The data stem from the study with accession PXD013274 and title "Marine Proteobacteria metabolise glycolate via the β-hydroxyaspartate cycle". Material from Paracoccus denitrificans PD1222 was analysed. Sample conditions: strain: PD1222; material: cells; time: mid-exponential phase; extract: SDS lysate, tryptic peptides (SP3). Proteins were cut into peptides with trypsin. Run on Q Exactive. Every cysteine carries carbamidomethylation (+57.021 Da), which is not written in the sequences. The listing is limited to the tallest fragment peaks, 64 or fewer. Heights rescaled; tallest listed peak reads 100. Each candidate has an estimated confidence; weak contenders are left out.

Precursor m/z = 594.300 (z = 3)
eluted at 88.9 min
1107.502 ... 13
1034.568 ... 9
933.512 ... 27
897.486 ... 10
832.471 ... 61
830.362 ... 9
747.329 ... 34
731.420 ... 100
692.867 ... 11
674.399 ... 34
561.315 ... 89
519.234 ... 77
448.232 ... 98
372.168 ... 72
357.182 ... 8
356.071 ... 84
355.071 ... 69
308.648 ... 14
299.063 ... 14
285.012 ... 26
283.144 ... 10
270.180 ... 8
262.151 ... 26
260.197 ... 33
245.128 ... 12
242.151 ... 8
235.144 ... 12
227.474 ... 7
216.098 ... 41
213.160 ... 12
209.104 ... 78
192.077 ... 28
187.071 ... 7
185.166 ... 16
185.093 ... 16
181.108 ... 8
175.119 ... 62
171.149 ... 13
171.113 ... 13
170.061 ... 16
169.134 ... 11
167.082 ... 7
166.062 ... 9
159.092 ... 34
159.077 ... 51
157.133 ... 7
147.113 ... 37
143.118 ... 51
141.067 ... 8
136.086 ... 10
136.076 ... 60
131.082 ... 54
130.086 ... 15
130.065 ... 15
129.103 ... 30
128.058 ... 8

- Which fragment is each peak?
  [(175.12, "y1 +R"), (262.15, "y2 +S"), (448.23, "y3 +W"), (561.32, "y4 +I"), (674.40, "y5 +L"), (731.42, "y6 +G"), (832.47, "y7 +T"), (933.51, "y8 +T"), (1034.57, "y9 +T"), (209.10, "b2 +AH"), (372.17, "b3 +Y"), (519.23, "b4 +F"), (308.65, "b5 2+ +P"), (747.33, "b6 +M"), (1107.50, "b10"), (245.13, "y2-NH3"), (830.36, "b7-H2O"), (181.11, "a2"), (131.08, "internal TG-CO"), (141.07, "internal TG-H2O"), (143.12, "internal GL-CO"), (159.08, "internal TG"), (171.11, "internal GL"), (136.08, "Imm-Y"), (159.09, "Imm-W")]

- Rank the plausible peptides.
  AHYFPMTTTGLIWSR
Assignment confidence: firm

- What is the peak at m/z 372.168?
  The peak at m/z 372.168 is assigned to b3, which represents the first 3 residues (AHY), charge 1+.

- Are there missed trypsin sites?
  None.

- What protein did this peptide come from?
  Glycosyl transferase, family 25 (Pden_2757, A1B5P7), residues 159 to 173.

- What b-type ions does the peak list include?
  b2, b3, b4, b5, b6 and b10.